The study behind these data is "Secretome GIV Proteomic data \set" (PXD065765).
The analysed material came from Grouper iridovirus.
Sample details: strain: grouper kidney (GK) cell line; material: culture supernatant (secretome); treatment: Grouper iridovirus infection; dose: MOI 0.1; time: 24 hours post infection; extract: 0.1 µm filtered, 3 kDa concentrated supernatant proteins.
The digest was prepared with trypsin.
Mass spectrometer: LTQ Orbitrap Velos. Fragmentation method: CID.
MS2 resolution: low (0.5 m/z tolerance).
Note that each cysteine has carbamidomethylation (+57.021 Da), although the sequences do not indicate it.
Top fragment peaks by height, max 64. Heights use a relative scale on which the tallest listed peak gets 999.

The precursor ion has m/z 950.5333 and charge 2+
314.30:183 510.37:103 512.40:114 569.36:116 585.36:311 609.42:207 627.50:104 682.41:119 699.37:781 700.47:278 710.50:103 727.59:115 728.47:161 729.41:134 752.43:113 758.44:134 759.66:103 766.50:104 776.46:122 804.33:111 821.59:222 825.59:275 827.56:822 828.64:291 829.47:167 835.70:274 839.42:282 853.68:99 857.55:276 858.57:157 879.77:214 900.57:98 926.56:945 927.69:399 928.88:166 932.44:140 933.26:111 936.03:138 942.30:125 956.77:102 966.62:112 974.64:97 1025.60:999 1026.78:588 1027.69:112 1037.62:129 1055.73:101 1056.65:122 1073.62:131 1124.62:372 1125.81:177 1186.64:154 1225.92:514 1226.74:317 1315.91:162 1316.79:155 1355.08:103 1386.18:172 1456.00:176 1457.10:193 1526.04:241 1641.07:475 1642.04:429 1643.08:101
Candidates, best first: {"TETITETVVVKNPIDLK": "very strong, 99%"}
Molecular formula: C84H146N20O29 | Matched intensity: 67% | Bonds covered: 11 of 16 | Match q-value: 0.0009 | Protein match: Ig-like domain-containing protein (GIV14, Q5GAK2) | Precursor neutral mass: 1899.052 Da | Stretches of unproven order: T1-E2, T3-I4, T5-E6, P13-I14, L16-K17
Fragment ions: 314.30 = b3-H2O, 585.36 = y5, 682.41 = y6-NH3, 699.37 = y6, 700.47 = y6 13C, 728.47 = y13++, 758.44 = b7-H2O, 776.46 = b7, 827.56 = y7, 828.64 = y7 13C, 835.70 = y15++, 857.55 = b8-H2O, 858.57 = b8-H2O 13C, 926.56 = y8, 927.69 = y8 13C, 974.64 = b9, 1025.60 = y9, 1026.78 = y9 13C, 1073.62 = b10, 1124.62 = y10, 1125.81 = y10 13C, 1225.92 = y11, 1226.74 = y11 13C, 1456.00 = y13, 1457.10 = y13 13C, 1526.04 = b14, 1641.07 = b15, 1642.04 = b15 13C